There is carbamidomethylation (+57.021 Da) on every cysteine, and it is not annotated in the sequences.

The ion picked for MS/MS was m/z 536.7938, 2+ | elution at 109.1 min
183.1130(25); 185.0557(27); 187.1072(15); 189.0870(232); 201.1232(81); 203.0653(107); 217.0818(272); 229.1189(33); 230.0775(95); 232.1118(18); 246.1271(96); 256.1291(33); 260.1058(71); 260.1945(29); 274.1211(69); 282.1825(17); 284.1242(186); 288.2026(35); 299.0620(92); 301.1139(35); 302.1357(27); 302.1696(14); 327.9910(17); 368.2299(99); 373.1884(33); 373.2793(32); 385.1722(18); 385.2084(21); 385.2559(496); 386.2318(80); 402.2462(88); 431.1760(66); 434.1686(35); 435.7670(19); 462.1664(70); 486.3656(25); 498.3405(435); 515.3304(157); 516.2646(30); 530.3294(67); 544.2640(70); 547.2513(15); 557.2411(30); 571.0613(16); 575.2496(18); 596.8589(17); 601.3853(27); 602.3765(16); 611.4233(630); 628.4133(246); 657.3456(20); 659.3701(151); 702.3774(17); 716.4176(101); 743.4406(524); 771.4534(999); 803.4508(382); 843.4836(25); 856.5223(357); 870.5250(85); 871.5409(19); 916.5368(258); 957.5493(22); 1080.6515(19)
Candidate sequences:
#1 N[+0.9840]SVCIIPLR: 99%
Modified residues: deamidation on N1
Molecular formula: C46H81N13O14S
Monoisotopic mass: 1071.5747 Da
Mass error: -1.5 ppm
Organism: Homo sapiens
Order taken from the database: L8-R9
Identified fragments:
183.1130(25) <n/a>; 185.0557(27) <b2-H2O>; 187.1072(15) <internal SV>; 189.0870(232) <n/a>; 201.1232(81) <n/a>; 203.0653(107) <b2>; 217.0818(272) <n/a>; 229.1189(33) <n/a>; 230.0775(95) <n/a>; 232.1118(18) <internal VC-CO>; 246.1271(96) <internal CI-CO>; 256.1291(33) <n/a>; 260.1058(71) <internal VC>; 260.1945(29) <n/a>; 274.1211(69) <internal CI>; 282.1825(17) <n/a>; 284.1242(186) <b3-H2O>; 288.2026(35) <y2>; 299.0620(92) <n/a>; 301.1139(35) <n/a>; 302.1357(27) <b3>; 302.1696(14) <n/a>; 327.9910(17) <n/a>; 368.2299(99) <y3-NH3>; 373.1884(33) <internal VCI>; 373.2793(32) <n/a>; 385.1722(18) <n/a>; 385.2084(21) <n/a>; 385.2559(496) <y3>; 386.2318(80) <y6++>; 402.2462(88) <n/a>; 431.1760(66) <n/a>; 434.1686(35) <a4>; 435.7670(19) <y7++>; 462.1664(70) <b4>; 486.3656(25) <n/a>; 498.3405(435) <y4>; 515.3304(157) <n/a>; 516.2646(30) <n/a>; 530.3294(67) <n/a>; 544.2640(70) <n/a>; 547.2513(15) <a5>; 557.2411(30) <b5-H2O>; 571.0613(16) <n/a>; 575.2496(18) <b5>; 596.8589(17) <n/a>; 601.3853(27) <n/a>; 602.3765(16) <n/a>; 611.4233(630) <y5>; 628.4133(246) <n/a>; 657.3456(20) <n/a>; 659.3701(151) <n/a>; 702.3774(17) <n/a>; 716.4176(101) <n/a>; 743.4406(524) <n/a>; 771.4534(999) <y6>; 803.4508(382) <n/a>; 843.4836(25) <n/a>; 856.5223(357) <n/a>; 870.5250(85) <y7>; 871.5409(19) <n/a>; 916.5368(258) <n/a>; 957.5493(22) <y8>; 1080.6515(19) <n/a>

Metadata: The sample was sourced from Homo sapiens. Conditions of this sample: run type: fraction series; material: cell lysate tryptic digest; method: 2D SCX-RP UHPLC-MS/MS, long gradients; fraction: SCX 10 mM salt step. Digest: trypsin. Which fragmentation method? HCD.